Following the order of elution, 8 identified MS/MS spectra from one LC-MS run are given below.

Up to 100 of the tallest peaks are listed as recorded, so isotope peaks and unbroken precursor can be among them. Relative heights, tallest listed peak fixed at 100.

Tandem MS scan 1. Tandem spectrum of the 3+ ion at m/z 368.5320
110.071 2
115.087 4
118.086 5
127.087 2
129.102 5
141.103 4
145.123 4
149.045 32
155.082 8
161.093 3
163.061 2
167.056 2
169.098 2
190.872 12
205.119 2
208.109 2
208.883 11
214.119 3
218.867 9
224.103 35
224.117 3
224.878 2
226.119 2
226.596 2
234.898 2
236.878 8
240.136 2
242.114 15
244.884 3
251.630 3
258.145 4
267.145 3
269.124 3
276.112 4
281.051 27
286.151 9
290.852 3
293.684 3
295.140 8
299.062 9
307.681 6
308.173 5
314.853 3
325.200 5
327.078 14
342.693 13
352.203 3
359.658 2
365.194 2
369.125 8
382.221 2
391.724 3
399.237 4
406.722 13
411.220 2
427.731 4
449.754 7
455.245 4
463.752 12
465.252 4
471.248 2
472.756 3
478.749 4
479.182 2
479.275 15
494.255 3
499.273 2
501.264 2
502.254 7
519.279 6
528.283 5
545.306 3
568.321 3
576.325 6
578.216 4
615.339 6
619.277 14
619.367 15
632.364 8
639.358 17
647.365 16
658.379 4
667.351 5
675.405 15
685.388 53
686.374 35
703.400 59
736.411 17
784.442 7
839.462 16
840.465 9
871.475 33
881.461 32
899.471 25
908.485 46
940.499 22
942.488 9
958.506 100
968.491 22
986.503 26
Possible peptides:
#1 RELERQSSV	99%
Formula: C44H78N16O17
Precursor mass error: +1.0 ppm
Bond coverage: 7 of 8
Protein: SLIT-ROBO Rho GTPase-activating protein 2 (SRGAP2, O75044)
Fragment annotation:
  118.086 y1 +V
  205.119 y2 +S
  286.151 b2 +RE
  399.237 b3 +L
  528.283 b4 +E
  342.693 b5^2 +R
  406.722 b6^2 +Q
  899.471 b7 +S
  986.503 b8 +S
  269.124 b2-17
  667.351 b5-17
  881.461 b7-18
  968.491 b8-18
  871.475 a7
  958.506 a8

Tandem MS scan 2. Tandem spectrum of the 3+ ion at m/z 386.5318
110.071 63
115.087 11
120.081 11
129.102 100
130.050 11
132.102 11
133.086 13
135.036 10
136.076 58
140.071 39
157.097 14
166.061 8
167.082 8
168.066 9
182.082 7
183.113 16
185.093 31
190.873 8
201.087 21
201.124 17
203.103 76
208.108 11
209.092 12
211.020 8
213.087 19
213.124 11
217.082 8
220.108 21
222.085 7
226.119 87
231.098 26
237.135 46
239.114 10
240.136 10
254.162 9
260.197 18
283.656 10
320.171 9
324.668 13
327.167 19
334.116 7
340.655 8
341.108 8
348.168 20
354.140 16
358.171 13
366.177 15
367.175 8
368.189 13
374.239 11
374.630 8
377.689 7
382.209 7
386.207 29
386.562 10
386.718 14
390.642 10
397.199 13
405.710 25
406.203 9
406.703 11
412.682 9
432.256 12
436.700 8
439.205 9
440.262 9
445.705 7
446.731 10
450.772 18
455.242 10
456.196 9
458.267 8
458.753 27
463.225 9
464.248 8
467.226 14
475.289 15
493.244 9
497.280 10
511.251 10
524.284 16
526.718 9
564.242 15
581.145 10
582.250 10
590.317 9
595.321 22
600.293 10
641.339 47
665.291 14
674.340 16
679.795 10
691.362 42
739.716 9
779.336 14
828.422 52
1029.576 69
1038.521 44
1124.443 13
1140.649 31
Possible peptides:
#1 TEVHTDTNKI	99%
Formula: C48H80N14O19
Precursor mass error: +1.0 ppm
Bond coverage: 8 of 9
Protein: Chloride intracellular channel protein 1 (CLIC1, O00299)
Fragment annotation:
  132.102 y1 +I
  260.197 y2 +K
  374.239 y3 +N
  475.289 y4 +T
  590.317 y5 +D
  691.362 y6 +T
  828.422 y7 +H
  464.248 y8^2 +V
  231.098 b2 +TE
  467.226 b4 +VH
  674.340 y6-17
  405.710 y7-18^2
  406.203 y7-17^2
  455.242 y8-18^2
  1038.521 y9-18
  213.087 b2-18
  665.291 b6-18
  203.103 a2
  348.168 int(EVH-18)
  354.140 int(HTD)
  366.177 int(EVH)
  110.071 Imm-H

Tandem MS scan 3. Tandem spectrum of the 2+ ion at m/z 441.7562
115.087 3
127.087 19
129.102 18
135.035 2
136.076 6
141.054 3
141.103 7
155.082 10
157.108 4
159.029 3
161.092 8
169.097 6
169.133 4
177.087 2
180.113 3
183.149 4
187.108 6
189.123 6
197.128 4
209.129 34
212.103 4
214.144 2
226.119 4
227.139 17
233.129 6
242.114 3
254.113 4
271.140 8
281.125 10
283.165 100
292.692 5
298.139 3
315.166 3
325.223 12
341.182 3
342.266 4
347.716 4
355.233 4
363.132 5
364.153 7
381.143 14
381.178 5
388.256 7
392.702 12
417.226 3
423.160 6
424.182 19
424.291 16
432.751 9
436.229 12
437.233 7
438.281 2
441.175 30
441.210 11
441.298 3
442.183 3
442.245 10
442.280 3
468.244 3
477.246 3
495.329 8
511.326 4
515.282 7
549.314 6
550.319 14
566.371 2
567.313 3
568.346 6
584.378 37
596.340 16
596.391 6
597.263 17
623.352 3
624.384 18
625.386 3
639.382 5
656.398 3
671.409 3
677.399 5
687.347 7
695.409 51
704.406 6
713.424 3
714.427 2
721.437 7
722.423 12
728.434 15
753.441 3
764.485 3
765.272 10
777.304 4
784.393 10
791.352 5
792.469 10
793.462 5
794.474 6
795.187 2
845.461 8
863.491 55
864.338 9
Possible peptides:
#1 GPGSPVKVAA	99%
Formula: C39H67N11O12
Precursor mass error: +0.9 ppm
Bond coverage: 7 of 9
Protein: Homeobox protein SIX5 (SIX5, Q8N196)
Fragment annotation:
  161.092 y2 +AA
  388.256 y4 +KV
  584.378 y6 +PV
  292.692 y6^2
  671.409 y7 +S
  728.434 y8 +G
  155.082 b2 +GP
  212.103 b3 +G
  623.352 b7
  722.423 b8 +V
  793.462 b9 +A
  281.125 b4-18
  477.246 b6-18
  704.406 b8-18
  127.087 a2
  432.751 p-18^2
Probably co-isolated: KPVEAAVVA (2+, m/z 442.27): y2 189.123, b3 325.223, b6 596.340, b7 695.409, b8 794.474

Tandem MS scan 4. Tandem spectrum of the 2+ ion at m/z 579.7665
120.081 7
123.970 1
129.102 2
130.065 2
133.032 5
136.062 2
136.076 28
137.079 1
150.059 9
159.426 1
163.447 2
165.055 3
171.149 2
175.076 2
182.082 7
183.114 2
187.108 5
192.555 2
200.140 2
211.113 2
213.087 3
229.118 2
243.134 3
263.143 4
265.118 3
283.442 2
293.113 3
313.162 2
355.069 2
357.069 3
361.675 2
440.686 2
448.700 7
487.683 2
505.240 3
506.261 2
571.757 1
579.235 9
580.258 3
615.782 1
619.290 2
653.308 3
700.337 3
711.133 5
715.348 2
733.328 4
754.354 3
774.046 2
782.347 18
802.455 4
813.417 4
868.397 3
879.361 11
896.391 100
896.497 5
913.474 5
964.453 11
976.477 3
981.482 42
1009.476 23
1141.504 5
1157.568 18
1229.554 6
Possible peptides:
#1 YERGFENIM	99%
Formula: C51H75N13O16S
Precursor mass error: +0.8 ppm
Bond coverage: 5 of 8
Protein: Transmembrane protein 214 (TMEM214, Q6NUQ4)
Fragment annotation:
  150.059 y1 +M
  263.143 y2 +I
  293.113 b2 +YE
  653.308 b5 +RGF
  782.347 b6 +E
  896.391 b7 +N
  448.700 b7^2
  1009.476 b8 +I
  505.240 b8^2
  879.361 b7-17
  265.118 a2
  754.354 a6
  868.397 a7
  981.482 a8
  120.081 Imm-F
  136.076 Imm-Y
  137.079 Imm-Y isotope

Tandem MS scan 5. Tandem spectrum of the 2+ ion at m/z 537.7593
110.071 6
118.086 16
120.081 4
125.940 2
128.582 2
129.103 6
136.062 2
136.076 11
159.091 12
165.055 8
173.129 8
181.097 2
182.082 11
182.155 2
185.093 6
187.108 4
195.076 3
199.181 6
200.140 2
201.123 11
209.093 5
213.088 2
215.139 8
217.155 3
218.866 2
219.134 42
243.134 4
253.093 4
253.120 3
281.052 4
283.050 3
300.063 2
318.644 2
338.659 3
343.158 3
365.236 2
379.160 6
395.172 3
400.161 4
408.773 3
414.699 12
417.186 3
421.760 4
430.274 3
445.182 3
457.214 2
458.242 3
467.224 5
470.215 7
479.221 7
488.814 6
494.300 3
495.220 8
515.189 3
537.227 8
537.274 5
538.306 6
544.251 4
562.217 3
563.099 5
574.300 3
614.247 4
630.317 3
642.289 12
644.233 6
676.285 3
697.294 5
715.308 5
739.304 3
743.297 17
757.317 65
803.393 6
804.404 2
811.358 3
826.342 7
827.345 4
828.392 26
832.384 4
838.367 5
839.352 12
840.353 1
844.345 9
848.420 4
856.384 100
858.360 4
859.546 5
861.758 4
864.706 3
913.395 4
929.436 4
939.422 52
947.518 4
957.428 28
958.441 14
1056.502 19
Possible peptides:
#1 IEDHFDVTV	99%
Formula: C48H71N11O17
Precursor mass error: +1.0 ppm
Bond coverage: 6 of 8
Protein: Endoplasmic reticulum aminopeptidase 1 (ERAP1, Q9NZ08)
Fragment annotation:
  118.086 y1 +V
  219.134 y2 +T
  832.384 y7
  243.134 b2 +IE
  495.220 b4 +DH
  642.289 b5 +F
  757.317 b6 +D
  379.160 b6^2
  856.384 b7 +V
  957.428 b8 +T
  479.221 b8^2
  201.123 y2-18
  739.304 b6-18
  838.367 b7-18
  939.422 b8-18
  470.215 b8-18^2
  215.139 a2
  467.224 a4
  828.392 a7
  929.436 a8
  253.093 int(DH)
  400.161 int(DHF)
  515.189 int(DHFD)
  110.071 Imm-H
  120.081 Imm-F

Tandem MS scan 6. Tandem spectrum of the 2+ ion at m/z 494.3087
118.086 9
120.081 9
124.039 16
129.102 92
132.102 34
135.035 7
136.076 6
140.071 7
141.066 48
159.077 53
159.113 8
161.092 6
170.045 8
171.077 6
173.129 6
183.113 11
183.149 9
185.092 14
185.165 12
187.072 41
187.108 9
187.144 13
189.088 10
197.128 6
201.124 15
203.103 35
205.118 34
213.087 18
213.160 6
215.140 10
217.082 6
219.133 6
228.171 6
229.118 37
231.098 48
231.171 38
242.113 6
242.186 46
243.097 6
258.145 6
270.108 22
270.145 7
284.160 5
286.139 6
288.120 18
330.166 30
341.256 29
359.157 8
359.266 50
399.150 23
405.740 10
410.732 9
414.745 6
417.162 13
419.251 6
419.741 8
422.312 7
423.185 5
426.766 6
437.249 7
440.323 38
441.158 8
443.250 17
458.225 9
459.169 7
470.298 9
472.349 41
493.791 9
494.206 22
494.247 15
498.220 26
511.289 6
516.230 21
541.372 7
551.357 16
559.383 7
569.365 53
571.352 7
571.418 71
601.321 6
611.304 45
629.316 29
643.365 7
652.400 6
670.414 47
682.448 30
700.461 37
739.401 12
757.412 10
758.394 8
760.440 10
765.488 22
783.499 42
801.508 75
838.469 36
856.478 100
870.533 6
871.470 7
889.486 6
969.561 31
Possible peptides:
#1 KEVLVLTSV	90%
Formula: C45H82N10O14
Precursor mass error: +1.7 ppm
Bond coverage: 6 of 8
Protein: Phosducin-like protein (PDCL, Q13371)
Fragment annotation:
  118.086 y1 +V
  205.118 y2 +S
  419.251 y4 +LT
  258.145 b2 +KE
  470.298 b4 +VL
  569.365 b5 +V
  682.448 b6 +L
  783.499 b7 +T
  870.533 b8 +S
  187.108 y2-18
  551.357 b5-18
  765.488 b7-18
  426.766 b8-18^2
  541.372 a5
Probably co-isolated: GETEVLKVI (2+, m/z 494.29): y1 132.102, b2 187.072, y2 231.171, b3 288.120, y3 359.266, b4 417.162, y4 472.349, b5 516.230, y5 571.418, b6 629.316, y6 700.461, b7 757.412, y7 801.508, b8 856.478

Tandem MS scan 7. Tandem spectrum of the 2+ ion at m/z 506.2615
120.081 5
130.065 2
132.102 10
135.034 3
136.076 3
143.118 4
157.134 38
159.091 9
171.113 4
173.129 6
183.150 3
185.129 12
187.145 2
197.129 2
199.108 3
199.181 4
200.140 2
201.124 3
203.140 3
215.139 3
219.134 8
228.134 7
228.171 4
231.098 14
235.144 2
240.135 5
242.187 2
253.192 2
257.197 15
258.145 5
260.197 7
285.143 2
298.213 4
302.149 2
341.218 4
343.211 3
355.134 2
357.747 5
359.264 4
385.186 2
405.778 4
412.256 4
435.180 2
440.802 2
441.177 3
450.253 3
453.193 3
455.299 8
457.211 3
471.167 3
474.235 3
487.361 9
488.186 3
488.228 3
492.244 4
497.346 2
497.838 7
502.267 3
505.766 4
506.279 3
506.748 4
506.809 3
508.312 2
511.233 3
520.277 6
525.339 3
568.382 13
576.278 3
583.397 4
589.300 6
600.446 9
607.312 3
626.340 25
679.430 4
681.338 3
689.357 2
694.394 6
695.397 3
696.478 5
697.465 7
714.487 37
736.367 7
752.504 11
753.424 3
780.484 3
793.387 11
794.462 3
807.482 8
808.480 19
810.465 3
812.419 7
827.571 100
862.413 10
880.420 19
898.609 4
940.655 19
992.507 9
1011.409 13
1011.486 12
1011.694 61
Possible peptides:
#1 KEFSPFGSI	90%
Formula: C48H70N10O14
Precursor mass error: +1.1 ppm
Bond coverage: 7 of 8
Protein: Polyadenylate-binding protein 4 (PABPC4, Q13310)
Fragment annotation:
  132.102 y1 +I
  219.134 y2 +S
  520.277 y5 +PFG
  607.312 y6 +S
  258.145 b2 +KE
  492.244 b4 +FS
  589.300 b5 +P
  736.367 b6 +F
  793.387 b7 +G
  880.420 b8 +S
  201.124 y2-18
  502.267 y5-18
  240.135 b2-18
  474.235 b4-18
  862.413 b8-18
  120.081 Imm-F
Probably co-isolated: ALLNIKVKL (2+, m/z 506.35): b2 185.129, y2 260.197, b3 298.213, y3 359.264, b4 412.256, y4 487.361, b5 525.339, y5 600.446, y6 714.487, b7 752.504, y7 827.571, y8 940.655

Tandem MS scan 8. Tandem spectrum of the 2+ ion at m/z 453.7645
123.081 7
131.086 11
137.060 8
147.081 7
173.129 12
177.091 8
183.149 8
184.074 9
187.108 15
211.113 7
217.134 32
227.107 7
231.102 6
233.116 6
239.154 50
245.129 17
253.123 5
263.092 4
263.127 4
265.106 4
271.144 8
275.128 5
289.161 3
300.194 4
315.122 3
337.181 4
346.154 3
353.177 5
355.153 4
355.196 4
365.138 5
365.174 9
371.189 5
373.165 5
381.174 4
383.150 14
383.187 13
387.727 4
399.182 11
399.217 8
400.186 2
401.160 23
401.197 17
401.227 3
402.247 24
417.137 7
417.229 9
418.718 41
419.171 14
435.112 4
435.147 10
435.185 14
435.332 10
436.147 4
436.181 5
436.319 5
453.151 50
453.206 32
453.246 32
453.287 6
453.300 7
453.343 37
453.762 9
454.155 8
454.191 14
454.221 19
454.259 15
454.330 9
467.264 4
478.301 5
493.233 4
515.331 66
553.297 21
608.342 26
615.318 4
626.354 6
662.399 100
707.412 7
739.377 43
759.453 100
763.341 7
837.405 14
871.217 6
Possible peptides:
#1 FPFLGRVA	98%
Formula: C45H67N11O9
Precursor mass error: +2.3 ppm
Bond coverage: 4 of 7
Protein: DNA polymerase delta catalytic subunit (POLD1, P28340)
Fragment annotation:
  402.247 y4
  515.331 y5 +L
  662.399 y6 +F
  759.453 y7 +P
  245.129 b2 +FP
  217.134 a2
  453.762 p^2

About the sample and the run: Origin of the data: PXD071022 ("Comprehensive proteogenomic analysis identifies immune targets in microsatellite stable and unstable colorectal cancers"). Taxonomy: Homo sapiens. Sample details: material: primary tumor tissue (large intestine); clinical group: mucinous adenocarcinoma; extract: HLA class I peptides (W6/32 immunoprecipitation). Proteolytic digestion was not part of the sample preparation. What were the spectra measured on? Orbitrap Ascend.